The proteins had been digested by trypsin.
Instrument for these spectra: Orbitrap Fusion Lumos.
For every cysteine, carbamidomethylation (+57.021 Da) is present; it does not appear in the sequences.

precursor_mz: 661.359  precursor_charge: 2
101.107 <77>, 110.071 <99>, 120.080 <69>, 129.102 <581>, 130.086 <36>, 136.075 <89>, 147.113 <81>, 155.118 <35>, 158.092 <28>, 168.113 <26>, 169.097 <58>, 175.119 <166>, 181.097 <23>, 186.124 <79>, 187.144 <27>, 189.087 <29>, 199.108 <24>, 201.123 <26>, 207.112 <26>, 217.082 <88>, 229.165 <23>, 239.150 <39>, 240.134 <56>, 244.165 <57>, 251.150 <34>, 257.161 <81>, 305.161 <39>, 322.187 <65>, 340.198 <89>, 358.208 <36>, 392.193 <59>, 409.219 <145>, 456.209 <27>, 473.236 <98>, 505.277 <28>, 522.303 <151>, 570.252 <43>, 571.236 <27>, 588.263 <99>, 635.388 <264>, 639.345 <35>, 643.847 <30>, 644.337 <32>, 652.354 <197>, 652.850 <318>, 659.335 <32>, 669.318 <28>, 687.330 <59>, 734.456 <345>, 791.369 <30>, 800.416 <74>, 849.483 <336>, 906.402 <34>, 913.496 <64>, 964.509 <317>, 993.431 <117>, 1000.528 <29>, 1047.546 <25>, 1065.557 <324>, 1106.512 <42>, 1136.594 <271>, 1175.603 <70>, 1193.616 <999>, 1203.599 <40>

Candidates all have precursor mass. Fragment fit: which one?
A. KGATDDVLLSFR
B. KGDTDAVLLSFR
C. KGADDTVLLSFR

KGATDDVLLSFR, candidate A. Match counts for b and y ions: 20 for A, 14 for B and 16 for C.

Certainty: 99%
Identified fragments: 101.11 a1; 120.08 imm(F); 158.09 y1-17; 168.11 b2-18; 169.10 b2-17; 175.12 y1; 186.12 b2; 201.12 internal LS; 229.17 a3; 239.15 b3-18; 240.13 b3-17; 257.16 b3; 305.16 y2-17; 322.19 y2; 340.20 b4-18; 358.21 b4; 392.19 y3-17; 409.22 y3; 456.21 b5-17; 473.24 b5; 505.28 y4-17; 522.30 y4; 570.25 b6-18; 571.24 b6-17; 588.26 b6; 635.39 y5; 652.35 precursor-18^2; 652.85 precursor-17^2; 659.34 a7; 669.32 b7-18; 687.33 b7; 734.46 y6; 800.42 b8; 849.48 y7; 913.50 b9; 964.51 y8; 1000.53 b10; 1047.55 y9-18; 1065.56 y9; 1136.59 y10; 1175.60 y11-18; 1193.62 y11
Apparently also in the isolation window: TDISDYNGFYK (2+), giving 147.11 y1; 217.08 b2; 791.37 y6; 906.40 y7; 993.43 y8; 1106.51 y9